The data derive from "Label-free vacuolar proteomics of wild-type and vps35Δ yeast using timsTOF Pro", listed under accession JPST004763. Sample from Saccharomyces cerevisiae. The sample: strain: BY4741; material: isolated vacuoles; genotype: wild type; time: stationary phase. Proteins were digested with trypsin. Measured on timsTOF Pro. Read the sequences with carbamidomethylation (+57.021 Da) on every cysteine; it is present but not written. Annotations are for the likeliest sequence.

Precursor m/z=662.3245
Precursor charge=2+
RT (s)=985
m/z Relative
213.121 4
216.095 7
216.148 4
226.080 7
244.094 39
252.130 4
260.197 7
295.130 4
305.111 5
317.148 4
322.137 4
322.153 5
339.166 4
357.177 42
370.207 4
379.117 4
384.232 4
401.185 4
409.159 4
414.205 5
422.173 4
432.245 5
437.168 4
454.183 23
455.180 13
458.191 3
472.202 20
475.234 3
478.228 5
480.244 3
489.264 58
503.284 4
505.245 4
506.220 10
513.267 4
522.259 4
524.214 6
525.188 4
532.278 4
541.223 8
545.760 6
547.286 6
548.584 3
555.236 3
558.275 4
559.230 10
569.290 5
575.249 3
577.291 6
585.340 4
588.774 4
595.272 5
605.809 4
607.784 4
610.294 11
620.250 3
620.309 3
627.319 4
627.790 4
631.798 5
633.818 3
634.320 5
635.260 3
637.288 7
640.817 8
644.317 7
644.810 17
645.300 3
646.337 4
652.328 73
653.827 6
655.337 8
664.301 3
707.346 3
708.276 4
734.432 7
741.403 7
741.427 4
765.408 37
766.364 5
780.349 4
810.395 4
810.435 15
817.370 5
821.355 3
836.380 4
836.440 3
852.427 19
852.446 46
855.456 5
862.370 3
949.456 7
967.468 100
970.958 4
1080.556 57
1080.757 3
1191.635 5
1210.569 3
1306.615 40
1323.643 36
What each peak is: 216.095 is a2, 226.080 is b2-18, 244.094 is b2, 260.197 is y2, 339.166 is b3-18, 357.177 is b3, 432.245 is y4, 455.180 is b4-17, 472.202 is b4, 475.234 is y9-18^2, 489.264 is y5, 541.223 is b5-18, 559.230 is b5, 634.320 is y6-18, 652.328 is y6, 765.408 is y7, 817.370 is b7-18, 852.446 is y8, 949.456 is y9-18, 967.468 is y9, 1080.556 is y10, 1323.643 is p
Call: NELDSLYGGDLK [0.99]
Modified residues: none
Theoretical neutral mass: 1322.6354 Da
Error: -0.7 ppm
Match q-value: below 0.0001
Protein match: Phosphatidylinositol transfer protein PDR16 (PDR16, P53860)
Organism: Saccharomyces cerevisiae
Observed mass: 1322.634 Da